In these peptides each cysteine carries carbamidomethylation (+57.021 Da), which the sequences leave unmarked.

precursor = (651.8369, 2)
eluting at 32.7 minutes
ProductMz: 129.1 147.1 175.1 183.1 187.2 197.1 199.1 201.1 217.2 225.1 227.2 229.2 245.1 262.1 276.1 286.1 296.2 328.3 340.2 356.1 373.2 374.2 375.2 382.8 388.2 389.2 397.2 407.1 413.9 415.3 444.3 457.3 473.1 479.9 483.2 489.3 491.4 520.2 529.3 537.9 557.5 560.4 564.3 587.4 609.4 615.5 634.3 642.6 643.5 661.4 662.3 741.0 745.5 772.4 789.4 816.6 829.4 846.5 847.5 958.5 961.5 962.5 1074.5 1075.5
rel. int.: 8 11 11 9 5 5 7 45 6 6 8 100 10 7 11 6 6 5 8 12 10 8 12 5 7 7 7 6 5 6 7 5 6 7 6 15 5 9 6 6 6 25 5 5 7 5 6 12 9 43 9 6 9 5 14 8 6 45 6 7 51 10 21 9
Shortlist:
1. VEIDGQTANVTR, firm, 99%
Modifications: none
Chemical formula: C53H91N17O21
Mass error: +1.3 ppm
Share of listed intensity explained: 59%
Bonds covered: 10 of 11
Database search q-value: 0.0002
Observed mass: 1301.659 Da
Order taken from the database: V1-E2
Peak annotations: 175.1 is y1, 276.1 is y2, 375.2 is y3, 489.3 is y4, 560.4 is y5, 661.4 is y6, 789.4 is y7, 846.5 is y8, 961.5 is y9, 1074.5 is y10, 537.9 is y10^2+, 229.2 is b2, 457.3 is b4, 772.4 is y7-NH3, 829.4 is y8-NH3, 201.1 is a2, 662.3 is y6 isotope, 847.5 is y8 isotope, 962.5 is y9 isotope, 1075.5 is y10 isotope

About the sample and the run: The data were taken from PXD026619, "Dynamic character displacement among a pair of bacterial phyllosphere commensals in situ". Species in the dataset: Rhizobium sp. Leaf68 and Sphingomonas sp. Leaf257. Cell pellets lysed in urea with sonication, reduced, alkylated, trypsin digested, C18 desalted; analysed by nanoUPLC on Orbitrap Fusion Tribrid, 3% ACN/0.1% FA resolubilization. The enzyme used for digestion was trypsin. Fragmentation by HCD; spectra measured on Orbitrap Fusion. Expect fragment mass errors of up to 0.5 m/z.